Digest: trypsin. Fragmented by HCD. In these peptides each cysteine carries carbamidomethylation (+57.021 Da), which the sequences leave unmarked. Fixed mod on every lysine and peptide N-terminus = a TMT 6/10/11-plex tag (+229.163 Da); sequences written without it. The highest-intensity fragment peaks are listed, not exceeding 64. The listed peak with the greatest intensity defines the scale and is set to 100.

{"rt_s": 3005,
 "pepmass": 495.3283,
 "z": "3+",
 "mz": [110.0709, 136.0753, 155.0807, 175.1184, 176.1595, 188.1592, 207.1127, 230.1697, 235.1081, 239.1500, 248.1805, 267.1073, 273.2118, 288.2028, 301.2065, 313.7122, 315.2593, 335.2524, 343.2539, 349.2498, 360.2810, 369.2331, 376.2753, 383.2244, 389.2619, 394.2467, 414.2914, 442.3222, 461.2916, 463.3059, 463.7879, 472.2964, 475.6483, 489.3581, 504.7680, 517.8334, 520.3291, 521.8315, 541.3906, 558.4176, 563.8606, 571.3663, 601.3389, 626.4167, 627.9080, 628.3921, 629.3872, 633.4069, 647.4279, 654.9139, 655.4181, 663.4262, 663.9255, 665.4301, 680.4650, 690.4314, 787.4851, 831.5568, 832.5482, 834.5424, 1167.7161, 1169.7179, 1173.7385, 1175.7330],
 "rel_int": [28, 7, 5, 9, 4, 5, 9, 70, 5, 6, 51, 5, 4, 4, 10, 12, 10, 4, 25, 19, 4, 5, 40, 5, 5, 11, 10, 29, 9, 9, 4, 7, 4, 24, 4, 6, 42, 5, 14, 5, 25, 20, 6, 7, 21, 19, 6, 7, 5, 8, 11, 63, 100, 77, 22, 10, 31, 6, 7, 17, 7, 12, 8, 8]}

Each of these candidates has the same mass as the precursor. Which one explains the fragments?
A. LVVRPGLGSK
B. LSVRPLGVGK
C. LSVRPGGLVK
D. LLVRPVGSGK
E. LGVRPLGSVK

Which one? A, LVVRPGLGSK. Looking at matched b and y ions, we get 14 for A, 3 for B, 3 for C, 4 for D and 3 for E.

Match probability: 0.99
Fragment matches:
mz,ion
230.1697,cleaved tag
520.3291,y3
376.2753,y1
787.4851,y6
442.3222,b2
343.2539,b1
680.4650,b4-NH3
571.3663,y9++
349.2498,b4++
834.5424,b6-NH3
541.3906,b3
394.2467,y6++
315.2593,a1
690.4314,y5
463.3059,y2
633.4069,y4
472.2964,y7++
521.8315,y8++
389.2619,b5-NH3++
463.7879,y7-NH3++